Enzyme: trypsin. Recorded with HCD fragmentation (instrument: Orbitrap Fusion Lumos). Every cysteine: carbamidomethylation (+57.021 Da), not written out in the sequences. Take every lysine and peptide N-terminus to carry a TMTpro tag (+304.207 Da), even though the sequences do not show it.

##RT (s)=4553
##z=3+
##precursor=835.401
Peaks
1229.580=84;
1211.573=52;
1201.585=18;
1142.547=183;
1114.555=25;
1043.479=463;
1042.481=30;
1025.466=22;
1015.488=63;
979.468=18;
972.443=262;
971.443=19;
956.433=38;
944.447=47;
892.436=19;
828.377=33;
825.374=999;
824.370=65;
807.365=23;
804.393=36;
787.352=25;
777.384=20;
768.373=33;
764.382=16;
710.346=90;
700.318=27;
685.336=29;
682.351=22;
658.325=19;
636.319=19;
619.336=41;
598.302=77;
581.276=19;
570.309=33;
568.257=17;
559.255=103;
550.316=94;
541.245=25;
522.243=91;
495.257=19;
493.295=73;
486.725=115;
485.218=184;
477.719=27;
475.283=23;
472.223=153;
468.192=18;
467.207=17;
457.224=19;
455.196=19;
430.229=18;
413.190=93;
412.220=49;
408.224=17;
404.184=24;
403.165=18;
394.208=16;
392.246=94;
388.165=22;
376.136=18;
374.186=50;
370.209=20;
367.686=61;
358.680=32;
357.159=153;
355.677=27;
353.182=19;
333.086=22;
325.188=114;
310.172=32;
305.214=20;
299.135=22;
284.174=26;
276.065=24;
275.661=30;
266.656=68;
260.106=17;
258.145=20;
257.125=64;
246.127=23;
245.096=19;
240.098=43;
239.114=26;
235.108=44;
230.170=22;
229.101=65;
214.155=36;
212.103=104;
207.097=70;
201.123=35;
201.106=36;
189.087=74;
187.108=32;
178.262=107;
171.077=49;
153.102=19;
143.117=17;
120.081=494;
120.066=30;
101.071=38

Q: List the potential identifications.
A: STGCDFAVSPNLM(+15.99)PMQQIST
Probability correct: 95%
Lower-ranked matches: none in contention

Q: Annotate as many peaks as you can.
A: b5 at 825.374, Imm-F at 120.081, b7 at 1043.479, b6 at 972.443, internal PMQQ at 485.218, b8 at 1142.547, internal PNLM(+15.99) at 472.223, internal PMQ at 357.159, internal PNL at 325.188, internal PN at 212.103, b3 at 550.316, b1 at 392.246, b4 at 710.346, b9 at 1229.580, internal PMQQI at 598.302, y2-18 at 189.087, b2 at 493.295, y2 at 207.097, internal PM at 229.101, internal QQ at 257.125, a7 at 1015.488, b9-18 at 1211.573, internal SPNL at 412.220, a6 at 944.447, Imm-Q at 101.071, internal PM-28 at 201.106, y7 at 804.393, internal IS at 201.123, internal VS at 187.108, y1 at 120.066, internal PMQQIS at 685.336, internal PNLM(+15.99)PM at 700.318, a8 at 1114.555, internal CD at 276.065, b5-18 at 807.365, b2-18 at 475.283, a4 at 682.351, internal SPN at 299.135, internal GCD at 333.086, b7-18 at 1025.466, internal MQQ at 388.165, internal AVS at 258.145, internal QQI at 370.209, intact tag at 305.214, internal M(+15.99)P at 245.096, internal M(+15.99)PM at 376.136, a9 at 1201.585, y4-18 at 430.229, internal MQ at 260.106

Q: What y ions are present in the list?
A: y1, y2 and y7.

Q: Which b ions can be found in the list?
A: b1, b2, b3, b4, b5, b6, b7, b8 and b9.